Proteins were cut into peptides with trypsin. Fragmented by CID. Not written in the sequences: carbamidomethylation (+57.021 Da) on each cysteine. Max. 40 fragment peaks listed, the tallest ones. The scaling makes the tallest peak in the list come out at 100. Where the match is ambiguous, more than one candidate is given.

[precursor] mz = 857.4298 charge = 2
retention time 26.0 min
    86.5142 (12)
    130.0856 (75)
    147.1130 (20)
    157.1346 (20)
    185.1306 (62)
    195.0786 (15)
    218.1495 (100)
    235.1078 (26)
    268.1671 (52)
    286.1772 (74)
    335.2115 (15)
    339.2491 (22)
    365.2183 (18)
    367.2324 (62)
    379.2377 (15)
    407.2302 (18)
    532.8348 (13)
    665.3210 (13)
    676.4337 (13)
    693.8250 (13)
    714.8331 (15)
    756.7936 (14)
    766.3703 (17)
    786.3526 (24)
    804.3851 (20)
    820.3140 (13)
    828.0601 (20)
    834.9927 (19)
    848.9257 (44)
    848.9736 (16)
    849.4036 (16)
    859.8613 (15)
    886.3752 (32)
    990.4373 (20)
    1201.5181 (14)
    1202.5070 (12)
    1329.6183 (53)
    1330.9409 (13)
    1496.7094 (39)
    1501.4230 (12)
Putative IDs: {"ALTVPELTQQMFDAK and a sodium ion in place of a proton (+21.982 Da), position not fixed by the fragments": 0.40}
Precursor neutral mass: 1712.845 Da
Ions assigned: 218.1495 y2, 130.0856 y1-NH3, 286.1772 b3, 185.1306 b2, 367.2324 b4-H2O, 1329.6183 y11, 268.1671 b3-H2O, 848.9257 prec-NH3++, 1496.7094 b13, 157.1346 a2, 147.1130 y1, 990.4373 y8, 665.3210 y11++